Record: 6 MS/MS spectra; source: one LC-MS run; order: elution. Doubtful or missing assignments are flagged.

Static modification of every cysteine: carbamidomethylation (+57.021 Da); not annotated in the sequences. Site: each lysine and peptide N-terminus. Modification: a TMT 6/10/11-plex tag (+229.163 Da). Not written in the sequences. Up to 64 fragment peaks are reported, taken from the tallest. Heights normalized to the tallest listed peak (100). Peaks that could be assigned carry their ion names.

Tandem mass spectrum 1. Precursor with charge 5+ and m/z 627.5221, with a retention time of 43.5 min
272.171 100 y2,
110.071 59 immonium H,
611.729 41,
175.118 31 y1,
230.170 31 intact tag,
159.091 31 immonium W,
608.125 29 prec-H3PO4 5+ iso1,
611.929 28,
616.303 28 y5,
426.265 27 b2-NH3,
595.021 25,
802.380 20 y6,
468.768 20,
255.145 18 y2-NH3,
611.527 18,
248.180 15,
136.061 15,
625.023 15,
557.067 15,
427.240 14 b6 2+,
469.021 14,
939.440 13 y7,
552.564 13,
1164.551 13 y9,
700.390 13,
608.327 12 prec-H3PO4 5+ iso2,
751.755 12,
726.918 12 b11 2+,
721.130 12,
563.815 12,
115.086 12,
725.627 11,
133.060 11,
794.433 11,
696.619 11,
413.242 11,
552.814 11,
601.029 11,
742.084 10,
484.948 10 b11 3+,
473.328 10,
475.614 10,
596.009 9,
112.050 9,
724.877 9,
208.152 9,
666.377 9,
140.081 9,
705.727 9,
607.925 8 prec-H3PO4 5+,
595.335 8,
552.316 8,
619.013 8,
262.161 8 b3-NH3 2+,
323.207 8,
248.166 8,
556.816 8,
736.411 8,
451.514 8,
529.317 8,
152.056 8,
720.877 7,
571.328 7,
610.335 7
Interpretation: RGPPSEAGGGKPPRS[Phospho]PQHWSQEPR - good, 90%
Share of listed intensity explained: 46%; Bonds covered: 8 of 23

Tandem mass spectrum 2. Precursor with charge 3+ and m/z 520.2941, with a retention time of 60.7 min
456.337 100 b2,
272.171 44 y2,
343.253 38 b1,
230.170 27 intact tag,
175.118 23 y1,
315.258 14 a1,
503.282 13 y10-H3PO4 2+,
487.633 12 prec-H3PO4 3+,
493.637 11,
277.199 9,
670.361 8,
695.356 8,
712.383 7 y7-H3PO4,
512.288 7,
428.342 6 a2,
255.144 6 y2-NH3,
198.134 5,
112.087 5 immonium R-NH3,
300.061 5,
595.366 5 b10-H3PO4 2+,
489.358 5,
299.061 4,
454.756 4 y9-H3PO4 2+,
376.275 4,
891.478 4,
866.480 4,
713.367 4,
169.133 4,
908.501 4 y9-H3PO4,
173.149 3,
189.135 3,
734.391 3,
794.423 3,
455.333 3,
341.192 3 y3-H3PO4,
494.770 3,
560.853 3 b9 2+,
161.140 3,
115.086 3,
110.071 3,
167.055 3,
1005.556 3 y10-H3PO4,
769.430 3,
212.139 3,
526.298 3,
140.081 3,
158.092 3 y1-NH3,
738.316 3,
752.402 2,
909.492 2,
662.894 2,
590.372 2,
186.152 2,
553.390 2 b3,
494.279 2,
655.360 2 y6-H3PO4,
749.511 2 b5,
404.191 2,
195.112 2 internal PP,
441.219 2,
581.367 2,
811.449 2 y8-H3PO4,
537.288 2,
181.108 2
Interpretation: LLPPVGTGRS[Phospho]PR - firm, 99%
Share of listed intensity explained: 68%; Bonds covered: 7 of 11

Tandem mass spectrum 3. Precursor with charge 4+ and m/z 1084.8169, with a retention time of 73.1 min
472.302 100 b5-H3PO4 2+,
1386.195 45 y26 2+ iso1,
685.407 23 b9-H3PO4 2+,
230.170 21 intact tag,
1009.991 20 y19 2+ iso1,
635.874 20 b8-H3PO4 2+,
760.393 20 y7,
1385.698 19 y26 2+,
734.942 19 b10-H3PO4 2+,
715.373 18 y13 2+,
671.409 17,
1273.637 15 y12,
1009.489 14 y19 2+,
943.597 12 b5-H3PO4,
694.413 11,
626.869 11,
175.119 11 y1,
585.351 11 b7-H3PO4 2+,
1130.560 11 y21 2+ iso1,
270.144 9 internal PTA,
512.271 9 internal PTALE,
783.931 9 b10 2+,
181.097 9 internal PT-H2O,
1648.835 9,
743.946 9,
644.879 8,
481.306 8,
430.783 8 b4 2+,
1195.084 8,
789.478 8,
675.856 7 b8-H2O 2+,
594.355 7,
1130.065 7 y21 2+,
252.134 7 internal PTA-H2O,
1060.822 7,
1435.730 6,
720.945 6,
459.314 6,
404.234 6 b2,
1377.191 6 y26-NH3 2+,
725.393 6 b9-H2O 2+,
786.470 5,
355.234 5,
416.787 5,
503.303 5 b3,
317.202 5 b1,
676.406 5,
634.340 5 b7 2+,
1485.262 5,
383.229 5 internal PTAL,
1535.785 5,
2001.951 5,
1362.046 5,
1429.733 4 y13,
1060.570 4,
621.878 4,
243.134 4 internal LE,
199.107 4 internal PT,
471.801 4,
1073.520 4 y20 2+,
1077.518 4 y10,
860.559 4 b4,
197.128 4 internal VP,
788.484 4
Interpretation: SSVKT[Phospho]PETVVPTALELQPSTSTDRPVTSEPTSQATR - good, 90%
Share of listed intensity explained: 74%; Bonds covered: 14 of 35

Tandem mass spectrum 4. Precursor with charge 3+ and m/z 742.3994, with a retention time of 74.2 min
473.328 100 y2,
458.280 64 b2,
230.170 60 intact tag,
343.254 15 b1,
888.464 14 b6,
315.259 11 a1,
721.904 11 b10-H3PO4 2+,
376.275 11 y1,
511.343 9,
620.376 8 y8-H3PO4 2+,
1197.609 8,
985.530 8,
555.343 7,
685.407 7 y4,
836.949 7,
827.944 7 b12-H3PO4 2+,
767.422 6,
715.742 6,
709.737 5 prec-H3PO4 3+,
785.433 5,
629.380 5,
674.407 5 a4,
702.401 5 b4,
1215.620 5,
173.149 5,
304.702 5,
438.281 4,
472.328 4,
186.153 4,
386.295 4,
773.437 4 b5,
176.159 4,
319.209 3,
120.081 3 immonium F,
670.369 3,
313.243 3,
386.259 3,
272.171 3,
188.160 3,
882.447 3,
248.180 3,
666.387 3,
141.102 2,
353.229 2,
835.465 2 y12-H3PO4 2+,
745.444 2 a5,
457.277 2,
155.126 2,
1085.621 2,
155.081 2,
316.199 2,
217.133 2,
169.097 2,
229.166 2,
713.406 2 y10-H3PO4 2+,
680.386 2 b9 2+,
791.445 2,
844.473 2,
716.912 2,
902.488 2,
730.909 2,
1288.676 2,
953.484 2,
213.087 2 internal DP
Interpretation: LDPFADGGKT[Phospho]PDPK - firm, 99%
Share of listed intensity explained: 69%; Bonds covered: 9 of 13

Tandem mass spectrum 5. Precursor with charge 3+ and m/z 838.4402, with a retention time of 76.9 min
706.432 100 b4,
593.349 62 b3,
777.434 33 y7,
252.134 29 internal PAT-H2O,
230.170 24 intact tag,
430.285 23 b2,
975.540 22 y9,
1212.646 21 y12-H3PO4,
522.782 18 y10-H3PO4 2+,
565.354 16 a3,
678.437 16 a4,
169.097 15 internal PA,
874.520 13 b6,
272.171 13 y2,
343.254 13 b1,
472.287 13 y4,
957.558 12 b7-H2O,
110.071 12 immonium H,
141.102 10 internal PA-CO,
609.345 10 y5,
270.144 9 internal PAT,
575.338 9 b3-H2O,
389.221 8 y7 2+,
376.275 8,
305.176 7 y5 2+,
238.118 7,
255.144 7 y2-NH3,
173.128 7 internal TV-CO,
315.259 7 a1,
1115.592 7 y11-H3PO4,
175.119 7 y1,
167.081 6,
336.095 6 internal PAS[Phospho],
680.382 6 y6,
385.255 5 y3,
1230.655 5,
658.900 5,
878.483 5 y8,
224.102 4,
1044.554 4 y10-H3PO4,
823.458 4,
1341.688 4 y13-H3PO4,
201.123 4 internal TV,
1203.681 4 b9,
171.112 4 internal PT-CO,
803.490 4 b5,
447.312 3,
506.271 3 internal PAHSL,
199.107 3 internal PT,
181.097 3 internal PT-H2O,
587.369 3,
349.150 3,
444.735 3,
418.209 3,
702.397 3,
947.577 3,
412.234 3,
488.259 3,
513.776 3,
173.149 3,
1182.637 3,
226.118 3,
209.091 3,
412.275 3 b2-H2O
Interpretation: LSYLPATVEPAS[Phospho]PTPAHSLPR - firm, 99%
Share of listed intensity explained: 88%; Bonds covered: 16 of 20

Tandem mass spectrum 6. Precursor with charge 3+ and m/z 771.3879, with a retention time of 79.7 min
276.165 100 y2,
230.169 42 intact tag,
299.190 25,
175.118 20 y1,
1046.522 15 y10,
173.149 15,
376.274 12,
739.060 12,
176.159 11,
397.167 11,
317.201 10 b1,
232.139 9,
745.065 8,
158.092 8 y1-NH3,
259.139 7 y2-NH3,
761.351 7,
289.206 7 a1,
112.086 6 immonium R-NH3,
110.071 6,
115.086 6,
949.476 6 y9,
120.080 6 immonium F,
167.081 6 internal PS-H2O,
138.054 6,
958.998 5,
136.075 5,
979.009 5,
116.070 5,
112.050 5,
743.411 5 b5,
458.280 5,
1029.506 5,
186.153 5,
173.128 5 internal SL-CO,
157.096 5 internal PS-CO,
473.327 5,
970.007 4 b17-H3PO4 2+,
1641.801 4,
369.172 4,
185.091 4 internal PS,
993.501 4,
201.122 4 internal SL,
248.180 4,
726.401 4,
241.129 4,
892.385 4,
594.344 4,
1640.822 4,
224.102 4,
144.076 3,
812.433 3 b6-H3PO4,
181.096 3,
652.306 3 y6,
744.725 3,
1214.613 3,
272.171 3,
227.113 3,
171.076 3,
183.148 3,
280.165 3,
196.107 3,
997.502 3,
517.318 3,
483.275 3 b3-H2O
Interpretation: SPSLES[Phospho]LSRPPSLGFGDTR - tentative, 40%; alternatively S[Phospho]PSLESLSRPPSLGFGDTR - speculative, 25%; alternatively SPSLESLS[Phospho]RPPSLGFGDTR - speculative, 20%; alternatively SPS[Phospho]LESLSRPPSLGFGDTR - speculative, 5%
The site of the modification is ambiguous.

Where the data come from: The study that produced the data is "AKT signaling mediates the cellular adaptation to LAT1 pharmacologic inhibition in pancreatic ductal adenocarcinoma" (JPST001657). Sample organism: Homo sapiens. Cell lysates digested, labelled with tandem mass tags, phosphopeptides enriched by immobilized metal affinity chromatography (stepwise elution fractions); LC-MS/MS on a Q Exactive with MS2-based TMT quantitation. Proteins were cut into peptides with trypsin. Which instrument? Q Exactive.